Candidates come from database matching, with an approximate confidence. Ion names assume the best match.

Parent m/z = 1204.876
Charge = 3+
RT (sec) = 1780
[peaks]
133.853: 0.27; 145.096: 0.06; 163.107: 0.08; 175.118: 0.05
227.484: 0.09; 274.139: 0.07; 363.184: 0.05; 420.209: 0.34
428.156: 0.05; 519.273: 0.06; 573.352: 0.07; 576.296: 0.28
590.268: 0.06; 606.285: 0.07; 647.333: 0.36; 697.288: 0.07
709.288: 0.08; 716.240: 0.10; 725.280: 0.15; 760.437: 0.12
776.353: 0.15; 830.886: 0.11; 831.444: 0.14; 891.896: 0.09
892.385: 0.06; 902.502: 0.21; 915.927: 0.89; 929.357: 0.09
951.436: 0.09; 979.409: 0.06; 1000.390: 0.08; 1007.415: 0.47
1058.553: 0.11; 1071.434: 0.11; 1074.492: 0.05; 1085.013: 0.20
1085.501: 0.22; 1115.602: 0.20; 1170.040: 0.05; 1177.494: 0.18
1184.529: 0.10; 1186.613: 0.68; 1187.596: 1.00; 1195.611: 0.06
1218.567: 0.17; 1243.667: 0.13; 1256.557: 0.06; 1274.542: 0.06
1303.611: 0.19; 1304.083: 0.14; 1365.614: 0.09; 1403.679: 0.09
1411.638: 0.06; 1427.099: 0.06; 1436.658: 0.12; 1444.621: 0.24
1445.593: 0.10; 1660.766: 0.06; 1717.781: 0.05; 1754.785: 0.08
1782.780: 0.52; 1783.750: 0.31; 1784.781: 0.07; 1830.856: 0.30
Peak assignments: nothing assigned
Ranking: unidentified

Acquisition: Biological source: Bos taurus. Conditions of this sample: strain: Holstein; material: rumen epithelium. The protein sample was treated with trypsin for digestion. Setup: Q Exactive HF, HCD.